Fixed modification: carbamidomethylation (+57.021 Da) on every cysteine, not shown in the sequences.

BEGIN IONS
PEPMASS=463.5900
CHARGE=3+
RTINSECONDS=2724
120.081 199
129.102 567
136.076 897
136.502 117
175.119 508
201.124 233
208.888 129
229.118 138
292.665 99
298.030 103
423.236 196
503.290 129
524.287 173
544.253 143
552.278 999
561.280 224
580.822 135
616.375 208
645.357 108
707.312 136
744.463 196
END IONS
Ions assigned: 175.12 is y1 +R, 503.29 is y4 +VQT, 616.38 is y5 +L, 744.46 is y6 +K, 524.29 is y9(2+) +DGM, 580.82 is y10(2+) +I, 645.36 is y11(2+) +E, 229.12 is b2 +VE, 201.12 is a2
Sequence: VEIDGMKLVQTR [99%]
PTMs: none
Calculated monoisotopic mass: 1387.7493 Da
Precursor mass error: -0.8 ppm
Share of listed intensity explained: 32%
Cleavages seen: 7 of 11
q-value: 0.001
Measured neutral mass: 1387.748 Da
Stretches of unproven order: D4-M6, V9-T11

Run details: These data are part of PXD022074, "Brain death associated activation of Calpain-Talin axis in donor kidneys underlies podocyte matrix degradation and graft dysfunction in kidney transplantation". The sample was taken from Homo sapiens. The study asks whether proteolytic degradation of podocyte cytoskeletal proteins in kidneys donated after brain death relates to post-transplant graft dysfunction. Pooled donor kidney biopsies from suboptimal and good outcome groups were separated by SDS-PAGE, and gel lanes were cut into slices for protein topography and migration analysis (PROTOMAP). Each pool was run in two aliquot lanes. Sample conditions: run type: fraction series; material: kidney cortex biopsy, pooled; fraction: gel slice 21. The digesting enzyme was trypsin. Analysis was carried out on Q Exactive HF.